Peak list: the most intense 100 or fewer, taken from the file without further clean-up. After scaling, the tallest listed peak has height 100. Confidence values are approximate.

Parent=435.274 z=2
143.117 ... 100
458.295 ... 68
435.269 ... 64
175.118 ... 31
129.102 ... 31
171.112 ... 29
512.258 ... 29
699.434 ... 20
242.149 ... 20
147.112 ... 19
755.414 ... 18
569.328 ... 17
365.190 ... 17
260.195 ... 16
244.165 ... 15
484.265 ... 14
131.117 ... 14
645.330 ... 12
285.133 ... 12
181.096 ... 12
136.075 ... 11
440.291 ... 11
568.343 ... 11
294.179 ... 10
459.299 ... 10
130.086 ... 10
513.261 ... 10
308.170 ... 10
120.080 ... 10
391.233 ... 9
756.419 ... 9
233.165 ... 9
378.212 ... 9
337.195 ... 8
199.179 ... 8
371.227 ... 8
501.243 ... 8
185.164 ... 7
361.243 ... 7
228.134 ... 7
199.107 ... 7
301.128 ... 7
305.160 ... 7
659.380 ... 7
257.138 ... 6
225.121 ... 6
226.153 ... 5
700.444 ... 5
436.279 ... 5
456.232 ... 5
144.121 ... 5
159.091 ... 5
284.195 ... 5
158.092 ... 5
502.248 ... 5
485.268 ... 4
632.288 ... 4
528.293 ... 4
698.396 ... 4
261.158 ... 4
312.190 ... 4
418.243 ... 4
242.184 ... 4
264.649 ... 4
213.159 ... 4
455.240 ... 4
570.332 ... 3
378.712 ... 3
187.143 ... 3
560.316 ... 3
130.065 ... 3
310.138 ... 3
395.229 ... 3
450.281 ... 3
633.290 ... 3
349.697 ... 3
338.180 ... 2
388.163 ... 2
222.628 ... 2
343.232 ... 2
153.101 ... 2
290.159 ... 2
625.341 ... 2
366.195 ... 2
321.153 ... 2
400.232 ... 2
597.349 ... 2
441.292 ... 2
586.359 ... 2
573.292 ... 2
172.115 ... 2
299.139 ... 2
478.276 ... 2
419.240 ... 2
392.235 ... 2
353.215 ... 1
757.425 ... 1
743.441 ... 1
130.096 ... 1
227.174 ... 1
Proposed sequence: GILQPTLK
Reliability: 0.99
Also possible: none
Share of listed intensity explained: 41%
Bond coverage: 6 of 7
Neutral mass: 868.533 Da
Order taken from the database: G1-I2
Explained peaks: 129.10 y1-18, 130.09 y1-17, 143.12 a2, 144.12 a2 M+1, 147.11 y1, 153.10 b2-18, 171.11 b2, 172.12 b2 M+1, 242.18 y2-18, 260.20 y2, 284.20 b3, 294.18 int(PTL-18), 312.19 int(PTL), 343.23 y3-18, 361.24 y3, 395.23 b4-17, 458.30 y4, 459.30 y4 M+1, 568.34 y5-18, 569.33 y5-17, 570.33 y5-17 M+1, 699.43 y6, 700.44 y6 M+1
Apparently also in the isolation window: LGGLHFPK/2 at m/z 434.75, with 228.13 b3, 244.17 y2, 391.23 y3, 478.28 b5, 528.29 y4, 625.34 b6, 698.40 y6, 755.41 y7

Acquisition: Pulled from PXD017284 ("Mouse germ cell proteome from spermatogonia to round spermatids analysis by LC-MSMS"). Sampled organism(s): Mus musculus. Sample details: material: male germ cells; fraction: fraction 5. Proteins were proteolysed with trypsin. Instrument = Q Exactive HF; fragmentation = HCD.